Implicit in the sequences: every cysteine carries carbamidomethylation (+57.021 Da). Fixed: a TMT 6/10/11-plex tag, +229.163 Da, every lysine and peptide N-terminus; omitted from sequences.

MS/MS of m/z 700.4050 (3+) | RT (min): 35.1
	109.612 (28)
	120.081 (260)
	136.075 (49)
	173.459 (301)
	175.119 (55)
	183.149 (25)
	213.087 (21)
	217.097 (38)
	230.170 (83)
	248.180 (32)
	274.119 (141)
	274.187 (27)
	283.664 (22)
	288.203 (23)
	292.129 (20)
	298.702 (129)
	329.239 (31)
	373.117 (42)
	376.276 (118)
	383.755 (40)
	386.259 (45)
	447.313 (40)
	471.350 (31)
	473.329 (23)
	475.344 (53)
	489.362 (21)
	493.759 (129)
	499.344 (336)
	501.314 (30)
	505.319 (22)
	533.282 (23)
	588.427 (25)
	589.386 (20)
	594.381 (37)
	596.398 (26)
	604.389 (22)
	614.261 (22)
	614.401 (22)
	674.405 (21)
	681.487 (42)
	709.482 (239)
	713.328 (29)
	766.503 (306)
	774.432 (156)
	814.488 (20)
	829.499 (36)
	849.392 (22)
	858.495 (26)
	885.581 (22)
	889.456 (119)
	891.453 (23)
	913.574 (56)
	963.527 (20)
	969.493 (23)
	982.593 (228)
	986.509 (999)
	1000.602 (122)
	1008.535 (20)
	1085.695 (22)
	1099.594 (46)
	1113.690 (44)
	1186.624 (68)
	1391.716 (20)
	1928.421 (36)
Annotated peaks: y1 +R = 175.119 | y2 +V = 274.187 | y4 +QV = 501.314 | y5 +L = 614.401 | y6 +C = 774.432 | y7 +D = 889.456 | y8 +P = 986.509 | y8++ = 493.759 | y9 +L = 1099.594 | y10 +S = 1186.624 | b1 +V = 329.239 | b2 +G = 386.259 | b3 +L = 499.344 | b4 +P = 596.398 | b5 +I = 709.482 | b6 +G = 766.503 | b7 +F = 913.574 | b8 +S = 1000.602 | b9 +L = 1113.690 | b8-H2O = 982.593 | a3 = 471.350 | a5 = 681.487 | a7 = 885.581 | a9 = 1085.695 | int. PD = 213.087 | int. GFS-H2O = 274.119 | int. GFS = 292.129 | int. PDC = 373.117 | int. PDCLQ = 614.261 | int. PDCLQV = 713.328 | immonium F = 120.081 | tag ion = 230.170
First choice: VGLPIGFSLPDCLQVVR
Estimated confidence: 0.99
Theoretical neutral mass: 2098.1812 Da
Intensity explained: 74%
Bonds covered: 15 of 16
Protein match: Ubiquitin-associated protein 1 (UBAP1, Q9NZ09)
Organism: Homo sapiens
Precursor neutral mass: 2098.193 Da

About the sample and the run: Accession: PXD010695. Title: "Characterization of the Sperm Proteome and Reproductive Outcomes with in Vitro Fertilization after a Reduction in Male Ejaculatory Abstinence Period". Material from Homo sapiens was analysed. Experimental condition: material: sperm from semen; clinical group: normal. The sample was digested using trypsin. Peptides were fragmented with HCD and the spectra were recorded on Orbitrap Fusion.